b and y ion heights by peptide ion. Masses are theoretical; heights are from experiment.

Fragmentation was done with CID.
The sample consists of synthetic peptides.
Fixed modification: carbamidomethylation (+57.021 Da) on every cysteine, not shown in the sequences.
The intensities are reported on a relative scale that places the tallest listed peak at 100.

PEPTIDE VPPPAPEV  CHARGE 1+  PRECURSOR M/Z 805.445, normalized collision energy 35
344.18 <4> [y3]
462.27 <14> [b5]
512.27 <3> [y5]
609.32 <100> [y6]
688.37 <6> [b7]
706.38 <39> [y7]

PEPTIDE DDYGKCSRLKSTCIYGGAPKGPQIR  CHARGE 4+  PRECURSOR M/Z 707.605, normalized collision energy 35
349.72 <5> [y6 2+]
398.25 <36> [y7 2+]
416.26 <5> [y3]
433.76 <5> [y8 2+]
462.27 <5> [y9 2+]
490.79 <9> [y10 2+]
491.71 <14> [b8 2+]
513.31 <23> [y4]
548.25 <5> [b9 2+]
570.34 <91> [y5]
572.32 <36> [y11 2+]
578.31 <9> [y16 3+]
612.30 <27> [b10 2+]
616.00 <9> [y17 3+]
628.86 <9> [y12 2+]
654.63 <9> [b17 3+]
655.81 <9> [b11 2+]
668.04 <5> [y18 3+]
697.05 <23> [y19 3+]
698.43 <41> [y6]
739.27 <9> [b6]
750.39 <95> [y20 3+]
753.36 <5> [b20 3+]
759.40 <18> [y14 2+]
786.35 <14> [b13 2+]
793.09 <41> [y21 3+]
795.48 <100> [y7]
802.91 <59> [y15 2+]
812.10 <86> [y22 3+]
842.89 <18> [b14 2+]
866.52 <55> [y8]
885.10 <14> [b24 3+]
923.54 <18> [y9]
924.42 <18> [b15 2+]
952.94 <5> [b16 2+]
980.56 <27> [y10]
981.45 <23> [b17 2+]
982.40 <14> [b8]
1016.96 <77> [b18 2+]
1143.63 <14> [y11]

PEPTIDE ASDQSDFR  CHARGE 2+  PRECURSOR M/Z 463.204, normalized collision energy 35
159.08 <18> [b2]
175.12 <29> [y1]
262.63 <6> [y4 2+]
274.10 <18> [b3]
322.19 <100> [y2]
326.66 <6> [y5 2+]
384.17 <76> [y6 2+]
402.16 <76> [b4]
427.69 <71> [y7 2+]
437.21 <35> [y3]
489.19 <12> [b5]
524.25 <88> [y4]
604.22 <59> [b6]
652.30 <35> [y5]
751.29 <29> [b7]
767.33 <82> [y6]
854.36 <6> [y7]

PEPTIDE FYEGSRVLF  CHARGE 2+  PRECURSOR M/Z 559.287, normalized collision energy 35
166.09 <11> [y1]
279.17 <16> [y2]
311.14 <38> [b2]
370.67 <2> [b6 2+]
378.24 <3> [y3]
404.22 <4> [y7 2+]
420.21 <17> [b7 2+]
440.18 <20> [b3]
476.75 <89> [b8 2+]
485.75 <41> [y8 2+]
497.20 <4> [b4]
534.34 <4> [y4]
584.24 <4> [b5]
621.37 <8> [y5]
678.39 <42> [y6]
740.34 <10> [b6]
807.44 <100> [y7]
839.40 <28> [b7]
952.49 <48> [b8]
970.50 <3> [y8]

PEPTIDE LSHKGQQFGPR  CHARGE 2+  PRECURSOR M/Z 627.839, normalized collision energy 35
272.17 <2> [y2]
302.66 <8> [y5 2+]
329.19 <4> [y3]
338.18 <10> [b3]
459.25 <13> [y8 2+]
466.28 <15> [b4]
476.26 <9> [y4]
523.30 <3> [b5]
527.78 <100> [y9 2+]
540.78 <1> [b10 2+]
571.30 <27> [y10 2+]
604.32 <9> [y5]
651.36 <4> [b6]
732.38 <7> [y6]
779.42 <3> [b7]
789.40 <92> [y7]
917.50 <30> [y8]
926.48 <4> [b8]
983.51 <2> [b9]
1054.55 <1> [y9]
1080.56 <1> [b10]

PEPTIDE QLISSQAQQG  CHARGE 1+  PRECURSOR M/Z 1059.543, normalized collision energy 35
332.16 <1> [y3]
355.23 <3> [b3]
403.19 <4> [y4]
529.30 <3> [b5]
531.25 <12> [y5]
618.28 <14> [y6]
657.36 <13> [b6]
705.32 <35> [y7]
728.39 <30> [b7]
818.40 <25> [y8]
856.45 <49> [b8]
931.48 <11> [y9]
984.51 <100> [b9]

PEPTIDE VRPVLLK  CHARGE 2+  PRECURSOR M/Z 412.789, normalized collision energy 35
147.11 <28> [y1]
256.18 <12> [b2]
260.20 <18> [y2]
283.19 <4> [b5 2+]
285.20 <1> [y5 2+]
339.74 <7> [b6 2+]
363.26 <2> [y6 2+]
373.28 <5> [y3]
452.30 <12> [b4]
565.38 <79> [b5]
569.40 <24> [y5]
678.47 <100> [b6]

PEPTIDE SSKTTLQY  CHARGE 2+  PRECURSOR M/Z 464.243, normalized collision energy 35
175.07 <6> [b2]
182.08 <61> [y1]
253.13 <3> [b5 2+]
303.17 <4> [b3]
310.14 <25> [y2]
373.71 <70> [b7 2+]
377.21 <2> [y6 2+]
404.21 <4> [b4]
420.73 <1> [y7 2+]
423.22 <6> [y3]
505.26 <6> [b5]
524.27 <3> [y4]
618.35 <38> [b6]
625.32 <6> [y5]
746.40 <100> [b7]
753.41 <11> [y6]